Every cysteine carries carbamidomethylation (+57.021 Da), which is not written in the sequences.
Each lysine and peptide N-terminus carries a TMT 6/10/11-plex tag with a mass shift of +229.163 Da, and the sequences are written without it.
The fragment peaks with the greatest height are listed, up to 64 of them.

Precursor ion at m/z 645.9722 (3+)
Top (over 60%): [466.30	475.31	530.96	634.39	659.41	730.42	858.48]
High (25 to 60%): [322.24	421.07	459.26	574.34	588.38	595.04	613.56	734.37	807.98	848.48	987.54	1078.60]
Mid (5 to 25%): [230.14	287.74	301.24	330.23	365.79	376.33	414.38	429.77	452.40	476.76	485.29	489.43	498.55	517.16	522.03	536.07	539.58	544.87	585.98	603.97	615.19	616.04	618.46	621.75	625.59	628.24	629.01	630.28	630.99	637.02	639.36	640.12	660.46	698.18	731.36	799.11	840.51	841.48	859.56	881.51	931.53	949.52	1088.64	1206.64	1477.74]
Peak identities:
y3^2 230.14
b3^2 287.74
b1 301.24
y2 322.24
y6^2 365.79
b2 414.38
y7^2 429.77
y3 459.26
b6^2 475.31
y8-H2O^2 485.29
b7-H2O^2 530.96
y9-H2O^2 536.07
y9^2 544.87
b3 574.34
y4 588.38
b8-H2O^2 595.04
b8^2 603.97
b9-H2O^2 630.28
b9^2 639.36
y5 659.41
y5 isotope 660.46
y6 730.42
y6 isotope 731.36
b4 734.37
b12-H2O^2 799.11
b12^2 807.98
y7-H2O 840.51
y7-NH3 841.48
b5 848.48
y7 858.48
y7 isotope 859.56
b13^2 881.51
b6-H2O 931.53
b6 949.52
y8 987.54
b7 1078.60
y9 1088.64
b8 1206.64
b11 1477.74
Best match: ALCCNTEQAAEHFR
Confidence: 99%
Alternatives: none found
Modifications: only the fixed ones
Theoretical neutral mass: 1934.8930 Da
Share of listed intensity explained: 70%
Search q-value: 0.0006
Protein's organism: Homo sapiens
Measured neutral mass: 1934.895 Da
Cleavage: one end was not made by the enzyme

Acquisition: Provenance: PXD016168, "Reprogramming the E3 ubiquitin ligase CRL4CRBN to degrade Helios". The sample was prepared from Homo sapiens. Sample details: run type: fraction series; strain: Jurkat; material: cells; health: T-cell acute lymphoblastic leukemia cell line; time: 4 hours; tmt channels: vehicle (DMSO) x3, ALV1 1 µM, ALV2 1 µM; fraction: 19. Proteolytic enzyme: trypsin. Instrument: Orbitrap Fusion Lumos; fragmentation: CID. Fragment masses are of low resolution, good to about 0.5 m/z.